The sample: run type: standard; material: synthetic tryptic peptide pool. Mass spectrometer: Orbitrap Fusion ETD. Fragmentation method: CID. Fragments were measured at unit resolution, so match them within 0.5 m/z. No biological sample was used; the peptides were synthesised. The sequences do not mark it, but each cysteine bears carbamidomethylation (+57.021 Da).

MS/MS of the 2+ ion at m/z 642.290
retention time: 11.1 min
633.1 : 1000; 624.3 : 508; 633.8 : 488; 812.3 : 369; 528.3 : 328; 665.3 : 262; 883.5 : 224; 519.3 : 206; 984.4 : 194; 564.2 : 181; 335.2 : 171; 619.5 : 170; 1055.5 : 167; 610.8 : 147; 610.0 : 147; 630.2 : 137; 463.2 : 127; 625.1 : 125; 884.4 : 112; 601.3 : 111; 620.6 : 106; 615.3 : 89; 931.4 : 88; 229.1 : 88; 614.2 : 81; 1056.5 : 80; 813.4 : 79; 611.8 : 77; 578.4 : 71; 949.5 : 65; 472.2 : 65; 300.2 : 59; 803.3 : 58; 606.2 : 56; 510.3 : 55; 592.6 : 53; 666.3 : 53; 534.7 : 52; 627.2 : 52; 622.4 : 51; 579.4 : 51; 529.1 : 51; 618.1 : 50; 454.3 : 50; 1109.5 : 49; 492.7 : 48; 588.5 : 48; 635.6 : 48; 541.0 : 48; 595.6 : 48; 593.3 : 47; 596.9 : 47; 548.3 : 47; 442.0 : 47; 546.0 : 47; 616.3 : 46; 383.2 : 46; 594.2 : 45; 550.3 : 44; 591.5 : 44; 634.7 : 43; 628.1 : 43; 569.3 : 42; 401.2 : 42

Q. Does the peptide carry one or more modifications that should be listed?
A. Yes, modified as follows: oxidation on M6.

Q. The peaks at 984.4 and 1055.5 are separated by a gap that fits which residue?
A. Gap: 71.1 | Match: alanine (A) | Residue mass: 71.0

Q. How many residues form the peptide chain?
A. It contains 11 residues.

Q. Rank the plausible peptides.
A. VEATAM[Oxidation]TTQCR
Assignment confidence: 99%

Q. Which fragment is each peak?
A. 335.2 -> y2, 463.2 -> y3, 564.2 -> y4, 665.3 -> y5, 812.3 -> y6, 883.5 -> y7, 984.4 -> y8, 492.7 -> y8++, 1055.5 -> y9, 528.3 -> y9++, 229.1 -> b2, 300.2 -> b3, 401.2 -> b4, 472.2 -> b5, 949.5 -> b9, 1109.5 -> b10, 519.3 -> y9-H2O++, 383.2 -> b4-H2O, 454.3 -> b5-H2O, 601.3 -> b6-H2O, 803.3 -> b8-H2O, 931.4 -> b9-H2O, 633.1 -> precursor-H2O++, 666.3 -> y5 isotope, 813.4 -> y6 isotope, 884.4 -> y7 isotope, 1056.5 -> y9 isotope

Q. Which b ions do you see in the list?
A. b2, b3, b4, b5, b9 and b10.